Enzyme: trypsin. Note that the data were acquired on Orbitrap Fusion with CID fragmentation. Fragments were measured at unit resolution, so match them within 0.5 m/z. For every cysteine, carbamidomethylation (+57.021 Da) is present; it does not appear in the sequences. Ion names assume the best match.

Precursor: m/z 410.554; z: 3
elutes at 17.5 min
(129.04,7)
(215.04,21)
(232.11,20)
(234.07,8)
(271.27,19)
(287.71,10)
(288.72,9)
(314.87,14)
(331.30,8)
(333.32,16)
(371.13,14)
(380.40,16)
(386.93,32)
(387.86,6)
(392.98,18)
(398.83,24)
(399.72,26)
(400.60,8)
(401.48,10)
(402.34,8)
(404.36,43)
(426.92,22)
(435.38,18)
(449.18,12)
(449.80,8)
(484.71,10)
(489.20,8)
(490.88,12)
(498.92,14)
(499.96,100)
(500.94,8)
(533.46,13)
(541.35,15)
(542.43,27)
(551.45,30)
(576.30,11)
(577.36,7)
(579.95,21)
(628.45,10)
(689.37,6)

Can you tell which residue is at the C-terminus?
Lysine, written K.

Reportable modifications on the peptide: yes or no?
No, nothing to report.

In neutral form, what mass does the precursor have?
Using (m/z − 1.00728) × 3, the mass is 1228.640 Da.

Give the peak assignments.
333.32 (y_3) | 404.36 (y_4) | 541.35 (y_5) | 271.27 (y_5²⁺) | 628.45 (y_6) | 314.87 (y_6²⁺) | 499.96 (y_9²⁺) | 579.95 (y_10²⁺) | 386.93 (y_10³⁺) | 232.11 (b_2) | 489.20 (b_4) | 689.37 (b_6) | 498.92 (b_9²⁺) | 542.43 (b_10²⁺) | 533.46 (b_10-H2O²⁺)

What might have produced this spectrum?
ACKEISHAVSK
Est. probability: 99%

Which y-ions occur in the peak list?
y3, y4, y5, y6, y9 and y10.

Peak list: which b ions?
b2, b4, b6, b9 and b10.